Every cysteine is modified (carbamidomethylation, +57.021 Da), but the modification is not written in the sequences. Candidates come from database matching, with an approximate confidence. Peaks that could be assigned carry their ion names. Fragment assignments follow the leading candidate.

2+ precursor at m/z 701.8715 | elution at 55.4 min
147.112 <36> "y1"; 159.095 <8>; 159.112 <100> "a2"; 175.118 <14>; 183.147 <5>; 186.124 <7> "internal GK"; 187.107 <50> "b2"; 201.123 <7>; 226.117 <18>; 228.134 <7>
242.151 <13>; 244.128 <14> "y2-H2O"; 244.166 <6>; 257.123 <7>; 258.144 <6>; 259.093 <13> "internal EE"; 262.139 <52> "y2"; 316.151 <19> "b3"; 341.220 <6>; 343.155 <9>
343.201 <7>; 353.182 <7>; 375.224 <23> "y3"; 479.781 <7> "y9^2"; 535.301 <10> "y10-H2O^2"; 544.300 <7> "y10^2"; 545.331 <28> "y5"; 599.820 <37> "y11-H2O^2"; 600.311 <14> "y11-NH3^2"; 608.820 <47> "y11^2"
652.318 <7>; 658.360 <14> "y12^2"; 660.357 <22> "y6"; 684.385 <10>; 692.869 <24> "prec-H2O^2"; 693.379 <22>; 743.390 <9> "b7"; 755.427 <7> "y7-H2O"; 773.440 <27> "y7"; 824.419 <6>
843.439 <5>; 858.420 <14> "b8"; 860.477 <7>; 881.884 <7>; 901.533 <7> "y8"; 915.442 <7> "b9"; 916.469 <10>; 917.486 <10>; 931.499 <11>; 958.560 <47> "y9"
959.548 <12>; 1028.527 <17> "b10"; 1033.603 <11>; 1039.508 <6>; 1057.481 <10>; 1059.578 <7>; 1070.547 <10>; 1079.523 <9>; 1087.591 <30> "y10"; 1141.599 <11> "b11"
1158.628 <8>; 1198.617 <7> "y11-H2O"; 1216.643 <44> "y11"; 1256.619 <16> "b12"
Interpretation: SVEEGKIDGIIDK (99%)
Calculated monoisotopic mass: 1401.7351 Da; Intensity explained: 73%; Backbone bonds with an ion: 12 of 12; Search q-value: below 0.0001; Neutral mass: 1401.728 Da; Stretches of unproven order: none

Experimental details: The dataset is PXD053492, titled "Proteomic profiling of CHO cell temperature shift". The sample comes from Cricetulus griseus. Experimental condition: strain: CHO-K1 (monoclonal antibody producing); material: cells; medium: SFM-II; treatment: temperature shift to 31 °C. Proteolysis was carried out with trypsin. Tandem mass spectra were obtained on Orbitrap Eclipse by means of HCD fragmentation.